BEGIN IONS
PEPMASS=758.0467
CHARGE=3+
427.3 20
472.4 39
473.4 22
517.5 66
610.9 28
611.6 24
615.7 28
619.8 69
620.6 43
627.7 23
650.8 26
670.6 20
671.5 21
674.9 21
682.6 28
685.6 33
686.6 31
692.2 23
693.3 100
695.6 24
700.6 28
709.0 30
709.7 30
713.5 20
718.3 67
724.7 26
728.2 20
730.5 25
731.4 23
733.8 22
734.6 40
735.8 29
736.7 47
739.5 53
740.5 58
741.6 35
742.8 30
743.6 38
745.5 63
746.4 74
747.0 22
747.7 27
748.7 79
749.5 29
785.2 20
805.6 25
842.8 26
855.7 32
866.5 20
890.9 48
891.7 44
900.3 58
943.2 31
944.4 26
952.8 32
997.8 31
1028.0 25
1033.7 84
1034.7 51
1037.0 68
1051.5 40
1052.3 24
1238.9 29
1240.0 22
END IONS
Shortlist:
1. KAPGQLM(+15.99)LPQGTPMADYSPPR with an M+1 precursor | low
2. KAPGQLM(+15.99)LPEGTPMADYSPPR | very low
Different peptides fit this precursor.
Assigned peaks under the best match:
y(13)++: 709.0
b(7)-H2O+: 724.7
y(6)+: 734.6
y(7)+: 805.6
b(8)+: 855.7
b(9)+: 952.8
y(9)+: 1033.7
y(9)+ isotope: 1034.7
y(19)++: 1037.0
b(12)+: 1238.9
b(12)+ isotope: 1240.0

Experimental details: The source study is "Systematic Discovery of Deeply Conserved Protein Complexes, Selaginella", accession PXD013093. The analysed material came from Selaginella moellendorffii. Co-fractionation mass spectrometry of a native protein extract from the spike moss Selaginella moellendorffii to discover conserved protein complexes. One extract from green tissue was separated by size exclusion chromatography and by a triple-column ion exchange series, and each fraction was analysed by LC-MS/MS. Sample details: run type: fraction series; material: green tissue; extract: native protein extract, size exclusion chromatography; fraction: SEC fraction 26. The proteins were cleaved with trypsin. Mass spectrometer: Orbitrap Fusion Lumos. The fragment scans are low resolution (about ±0.5 m/z).